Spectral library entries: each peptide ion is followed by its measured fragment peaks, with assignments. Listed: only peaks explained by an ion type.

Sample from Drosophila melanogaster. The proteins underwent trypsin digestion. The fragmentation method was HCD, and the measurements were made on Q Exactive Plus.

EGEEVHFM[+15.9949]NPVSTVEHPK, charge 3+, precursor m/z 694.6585
147.113	6	y(1)
169.134	17	int PV-CO
189.087	3	int ST
197.129	4	int PV
244.166	12	y(2)
381.225	6	y(3)
427.144	5	b(4)-H2O
479.192	5	b(8)-H2O 2+
497.272	6	y(9) 2+
510.268	6	y(4)
536.214	9	b(9)-H2O 2+
545.219	10	b(9) 2+
546.215	7	int HFM[+15.9949]N
593.746	6	b(10) 2+
609.335	7	y(5)
663.274	5	b(6)-H2O
710.384	14	y(6)
769.874	4	y(13) 2+
779.405	4	y(7)-H2O
797.415	100	y(7)
810.341	5	b(7)-H2O
896.483	8	y(8)
957.380	10	b(8)-H2O
976.962	3	y(17) 2+
993.541	4	y(9)
1071.420	43	b(9)-H2O
1089.430	21	b(9)
Conf.: 99%

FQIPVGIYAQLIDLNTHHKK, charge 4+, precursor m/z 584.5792
169.134	24	int PV-CO
197.128	18	int PV
199.180	18	int LI-CO
200.103	32	int AQ
201.124	12	int ID-CO
207.113	51	int YA-CO
214.155	27	int QI-CO
227.175	12	int LI
229.118	11	int ID
235.108	33	int YA
242.150	24	int QI
254.150	23	int PVG
259.108	13	b(2)-NH3
266.161	11	int HK
275.208	16	y(2)
276.135	89	b(2)
313.187	16	int AQL
334.176	10	int GIY
342.203	12	int LID
363.166	23	int YAQ
367.234	20	int IPVG
389.219	34	b(3)
412.266	22	y(3)
439.254	18	y(7) 2+
486.275	12	b(4)
496.768	35	y(8) 2+
553.310	70	y(9) 2+
609.852	86	y(10) 2+
614.365	11	a(6)
642.362	100	b(6)
649.699	18	y(17) 3+
650.372	16	y(5)
664.875	36	y(11)-H2O 2+
665.370	69	y(11)-NH3 2+
673.881	51	y(11) 2+
700.394	10	y(12)-H2O 2+
709.400	83	y(12) 2+
727.448	12	a(7)
755.445	93	b(7)
764.417	23	y(6)
782.420	12	y(13)-NH3 2+
790.930	97	y(13) 2+
875.983	34	y(15) 2+
877.501	27	y(7)
918.509	12	b(8)
992.527	56	y(8)
1105.614	37	y(9)
1218.693	17	y(10)
Conf.: 99%

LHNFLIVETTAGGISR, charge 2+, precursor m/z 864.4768
120.081	12	imm. F
175.119	25	y(1)
223.155	17	a(2)
234.124	25	int NF-CO
251.150	100	b(2)
252.109	6	int HN
262.119	6	int NF
365.193	29	b(3)
375.203	6	int NFL
484.268	8	a(4)
489.278	8	y(5)
512.262	32	b(4)
560.317	6	y(6)
597.351	10	a(5)
608.320	7	b(5)-NH3
625.346	40	b(5)
661.363	10	y(7)
738.430	30	b(6)
762.411	20	y(8)
807.933	22	y(15) 2+
837.500	10	b(7)
891.454	36	y(9)
990.523	64	y(10)
1103.606	58	y(11)
1216.691	39	y(12)
1363.758	28	y(13)
1477.802	70	y(14)
Conf.: 99%

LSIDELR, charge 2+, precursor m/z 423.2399
84.045	3	imm. E-H2O
86.097	100	imm. L/I
102.056	2	imm. E
173.129	14	a(2)
175.119	3	y(1)
183.113	1	b(2)-H2O
201.124	20	b(2)
215.139	1	int EL-CO
229.118	4	int ID
243.134	2	int EL
288.203	7	y(2)
296.197	2	b(3)-H2O
323.182	1	y(5) 2+
417.246	6	y(3)
532.273	14	y(4)
645.357	17	y(5)
714.379	1	y(6)-H2O
732.389	21	y(6)
Conf.: 98%